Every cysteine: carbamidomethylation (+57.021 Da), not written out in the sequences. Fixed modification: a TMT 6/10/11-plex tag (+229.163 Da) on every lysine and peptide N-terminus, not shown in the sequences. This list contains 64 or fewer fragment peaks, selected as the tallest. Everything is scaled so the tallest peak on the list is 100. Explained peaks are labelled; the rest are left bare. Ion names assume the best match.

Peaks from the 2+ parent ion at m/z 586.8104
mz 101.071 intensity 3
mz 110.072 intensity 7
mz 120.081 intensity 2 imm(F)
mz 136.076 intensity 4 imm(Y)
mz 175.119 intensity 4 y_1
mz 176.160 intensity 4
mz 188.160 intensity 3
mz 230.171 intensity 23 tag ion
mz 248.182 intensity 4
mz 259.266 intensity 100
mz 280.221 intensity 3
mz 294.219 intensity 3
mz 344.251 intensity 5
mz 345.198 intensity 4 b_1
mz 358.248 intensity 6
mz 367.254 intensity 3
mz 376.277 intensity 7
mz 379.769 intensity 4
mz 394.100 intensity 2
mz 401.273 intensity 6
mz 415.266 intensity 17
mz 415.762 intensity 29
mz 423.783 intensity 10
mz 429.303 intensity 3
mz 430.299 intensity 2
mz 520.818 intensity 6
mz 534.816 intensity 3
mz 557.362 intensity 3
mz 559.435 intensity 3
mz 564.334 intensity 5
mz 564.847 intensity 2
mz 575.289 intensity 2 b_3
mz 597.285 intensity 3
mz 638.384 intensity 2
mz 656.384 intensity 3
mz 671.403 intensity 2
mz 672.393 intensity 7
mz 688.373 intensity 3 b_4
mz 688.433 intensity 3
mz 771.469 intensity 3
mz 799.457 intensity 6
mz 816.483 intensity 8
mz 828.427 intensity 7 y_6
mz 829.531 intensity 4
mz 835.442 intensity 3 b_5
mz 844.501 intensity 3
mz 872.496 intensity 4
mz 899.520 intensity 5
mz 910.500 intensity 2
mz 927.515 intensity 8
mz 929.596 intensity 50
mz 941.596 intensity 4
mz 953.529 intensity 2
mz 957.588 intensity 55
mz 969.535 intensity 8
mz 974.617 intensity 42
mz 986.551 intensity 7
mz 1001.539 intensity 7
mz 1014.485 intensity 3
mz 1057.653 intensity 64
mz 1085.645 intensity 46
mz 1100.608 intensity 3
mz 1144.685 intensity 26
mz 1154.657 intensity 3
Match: N(+0.98)ETLFYR
Match confidence: 50%
Other possibilities: other 50%
Neutral mass: 1171.606 Da

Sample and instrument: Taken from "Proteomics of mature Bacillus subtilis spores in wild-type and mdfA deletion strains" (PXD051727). Species sampled: Bacillus subtilis PY79. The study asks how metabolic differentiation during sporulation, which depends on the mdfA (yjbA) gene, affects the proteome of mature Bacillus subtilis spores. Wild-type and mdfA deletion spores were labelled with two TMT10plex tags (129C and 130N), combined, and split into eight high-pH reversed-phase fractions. Sample details: strain: PY79; material: mature spores; extract: high pH reversed-phase peptide fraction; fraction: 3. Cleaved with trypsin. Source instrument: Orbitrap Fusion.